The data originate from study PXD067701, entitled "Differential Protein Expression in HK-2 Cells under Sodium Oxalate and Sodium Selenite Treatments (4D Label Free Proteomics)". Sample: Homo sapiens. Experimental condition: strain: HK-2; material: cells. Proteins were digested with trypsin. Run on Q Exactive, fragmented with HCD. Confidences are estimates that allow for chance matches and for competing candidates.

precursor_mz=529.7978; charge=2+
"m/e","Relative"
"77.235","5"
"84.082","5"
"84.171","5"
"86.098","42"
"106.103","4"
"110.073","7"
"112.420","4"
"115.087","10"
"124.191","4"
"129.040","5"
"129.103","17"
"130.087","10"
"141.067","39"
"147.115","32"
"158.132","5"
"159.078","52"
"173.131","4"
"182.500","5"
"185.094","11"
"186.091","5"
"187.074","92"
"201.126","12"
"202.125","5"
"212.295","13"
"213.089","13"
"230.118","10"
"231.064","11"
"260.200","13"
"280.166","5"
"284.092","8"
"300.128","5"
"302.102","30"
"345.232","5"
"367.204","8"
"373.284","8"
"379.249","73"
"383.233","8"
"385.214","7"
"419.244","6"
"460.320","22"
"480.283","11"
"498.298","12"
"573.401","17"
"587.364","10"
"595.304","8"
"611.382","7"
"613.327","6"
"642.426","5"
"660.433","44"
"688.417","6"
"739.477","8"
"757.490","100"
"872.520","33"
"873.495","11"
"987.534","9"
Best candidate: ADDPSLSLIK - high
Mods: none | Theoretical neutral mass: 1057.5655 Da | Precursor error: +14.6 ppm | Backbone bonds with an ion: 9 of 9 | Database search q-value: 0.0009 | Protein's organism: Homo sapiens | Neutral mass: 1057.581 Da | Termini: one end was not made by the enzyme
Labelled peaks: K-NH3 immonium at 84.082; L/I immonium at 86.098; y1-H2O at 129.103; y1-NH3 at 130.087; y1 at 147.115; a2 at 159.078; int. SL-CO at 173.131; int. PS at 185.094; b2 at 187.074; int. SL at 201.126; int. DP at 213.089; int. DD at 231.064; y2 at 260.200; b3-H2O at 284.092; b3 at 302.102; y3 at 373.284; y7^2 at 379.249; int. PSLS at 385.214; y4 at 460.320; int. PSLSL at 498.298; y5 at 573.401; int. PSLSLI at 611.382; y6-H2O at 642.426; y6 at 660.433; y7-H2O at 739.477; y7 at 757.490; y8 at 872.520; y9 at 987.534